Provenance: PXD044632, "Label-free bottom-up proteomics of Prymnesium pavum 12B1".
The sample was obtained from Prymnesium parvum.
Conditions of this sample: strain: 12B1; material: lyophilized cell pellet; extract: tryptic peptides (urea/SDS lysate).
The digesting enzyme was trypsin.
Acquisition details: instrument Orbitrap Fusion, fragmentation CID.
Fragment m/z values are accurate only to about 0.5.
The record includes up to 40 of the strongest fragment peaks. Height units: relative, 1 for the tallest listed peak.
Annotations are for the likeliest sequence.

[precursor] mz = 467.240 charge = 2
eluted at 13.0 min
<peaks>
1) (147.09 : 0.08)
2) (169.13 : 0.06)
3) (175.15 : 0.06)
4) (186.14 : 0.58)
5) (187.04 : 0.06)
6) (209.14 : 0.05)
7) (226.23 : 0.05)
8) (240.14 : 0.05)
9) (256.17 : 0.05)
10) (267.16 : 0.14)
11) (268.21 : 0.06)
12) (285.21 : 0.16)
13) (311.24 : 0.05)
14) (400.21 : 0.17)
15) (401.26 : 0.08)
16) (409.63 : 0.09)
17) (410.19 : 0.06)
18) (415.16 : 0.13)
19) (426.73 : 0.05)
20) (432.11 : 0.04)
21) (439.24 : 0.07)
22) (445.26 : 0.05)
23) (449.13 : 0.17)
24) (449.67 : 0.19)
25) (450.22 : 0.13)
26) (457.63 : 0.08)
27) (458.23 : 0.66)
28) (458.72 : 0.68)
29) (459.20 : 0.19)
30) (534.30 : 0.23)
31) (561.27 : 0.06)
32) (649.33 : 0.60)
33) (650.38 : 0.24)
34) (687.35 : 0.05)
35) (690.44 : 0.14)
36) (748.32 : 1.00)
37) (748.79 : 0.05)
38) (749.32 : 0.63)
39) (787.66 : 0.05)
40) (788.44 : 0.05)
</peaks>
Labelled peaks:
y1	147.09
y4	534.30
y5	649.33
y6	748.32
b2	186.14
b3	285.21
b4	400.21
b2-NH3	169.13
b3-H2O	267.16
parent-H2O++	458.72
y5 isotope	650.38
Peptide matches:
#1 GKVDSNWK, probability 95%
Modifications: none; Monoisotopic mass: 932.4716 Da; Matched intensity: 54%; Bond coverage: 4 of 7; Source protein: TIR domain-containing protein (AB1Y20_013574, A0AB34IFY8); Protein's organism: Prymnesium parvum; Neutral mass: 932.465 Da